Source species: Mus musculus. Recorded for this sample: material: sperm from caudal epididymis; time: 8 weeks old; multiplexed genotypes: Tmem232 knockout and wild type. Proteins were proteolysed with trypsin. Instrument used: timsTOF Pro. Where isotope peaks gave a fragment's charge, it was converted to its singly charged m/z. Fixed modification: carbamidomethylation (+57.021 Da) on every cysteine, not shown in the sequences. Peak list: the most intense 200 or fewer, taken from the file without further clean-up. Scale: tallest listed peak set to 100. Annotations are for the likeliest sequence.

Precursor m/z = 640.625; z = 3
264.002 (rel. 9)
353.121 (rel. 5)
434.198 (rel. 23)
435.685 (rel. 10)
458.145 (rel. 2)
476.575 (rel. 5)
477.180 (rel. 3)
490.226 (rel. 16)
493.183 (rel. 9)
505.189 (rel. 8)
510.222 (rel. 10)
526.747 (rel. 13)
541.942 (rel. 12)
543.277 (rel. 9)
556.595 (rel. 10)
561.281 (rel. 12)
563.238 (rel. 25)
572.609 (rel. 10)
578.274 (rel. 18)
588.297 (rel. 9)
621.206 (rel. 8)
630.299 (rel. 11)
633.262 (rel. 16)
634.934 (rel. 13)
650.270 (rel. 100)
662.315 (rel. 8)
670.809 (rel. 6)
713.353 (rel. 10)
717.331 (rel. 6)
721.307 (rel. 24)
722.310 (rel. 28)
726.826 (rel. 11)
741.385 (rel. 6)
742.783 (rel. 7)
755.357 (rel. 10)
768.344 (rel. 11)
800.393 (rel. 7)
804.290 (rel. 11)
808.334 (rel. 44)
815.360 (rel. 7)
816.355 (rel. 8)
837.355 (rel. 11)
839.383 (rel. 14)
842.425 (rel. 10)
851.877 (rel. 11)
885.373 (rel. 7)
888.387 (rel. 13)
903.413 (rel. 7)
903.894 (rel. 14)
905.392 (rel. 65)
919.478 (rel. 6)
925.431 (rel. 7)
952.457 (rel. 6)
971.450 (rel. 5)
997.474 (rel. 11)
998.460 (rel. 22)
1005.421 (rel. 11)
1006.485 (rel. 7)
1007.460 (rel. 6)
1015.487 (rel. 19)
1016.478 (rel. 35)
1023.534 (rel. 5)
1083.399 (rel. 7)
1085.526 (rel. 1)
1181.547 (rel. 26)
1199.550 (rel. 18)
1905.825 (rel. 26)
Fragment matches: 434.20 -> y4 | 563.24 -> y5 +E | 650.27 -> y6 +S | 721.31 -> y7 +A | 808.33 -> y8 +S | 905.39 -> y9 +P | 510.22 -> y10++ +N | 903.89 -> y17++ | 713.35 -> b6 | 1015.49 -> b9 +TSN | 1199.55 -> b11 +PS | 997.47 -> b9-H2O | 998.46 -> b9-NH3 | 1181.55 -> b11-H2O | 670.81 -> b13-NH3++
Call: IDSFHITSNPSASESGDR (near certain, 99%)
Mods: none
Elemental formula: C79H122N24O32
Calculated monoisotopic mass: 1918.8657 Da
Share of listed intensity explained: 44%
Cleavages seen: 9 of 17
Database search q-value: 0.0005
Organism: Mus musculus
Measured neutral mass: 1918.853 Da
Residues the ladder does not order: D2-I6, T7-S8, S15-R18